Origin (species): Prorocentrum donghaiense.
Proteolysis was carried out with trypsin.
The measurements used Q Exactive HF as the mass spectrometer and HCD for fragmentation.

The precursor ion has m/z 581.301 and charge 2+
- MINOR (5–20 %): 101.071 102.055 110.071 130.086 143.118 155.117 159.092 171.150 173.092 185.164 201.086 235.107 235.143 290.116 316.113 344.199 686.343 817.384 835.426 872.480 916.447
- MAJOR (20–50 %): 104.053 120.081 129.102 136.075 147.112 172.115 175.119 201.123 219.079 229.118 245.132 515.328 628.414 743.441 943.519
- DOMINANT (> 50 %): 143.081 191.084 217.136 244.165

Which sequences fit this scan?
{"SMAEDLGGLLR": "99%"}

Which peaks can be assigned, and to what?
102.055  E immonium
104.053  M immonium
175.119  y1
191.084  a2
219.079  b2
290.116  b3
316.113  internal AED
515.328  y5
628.414  y6
743.441  y7
872.480  y8
943.519  y9

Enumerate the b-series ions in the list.
b2 and b3.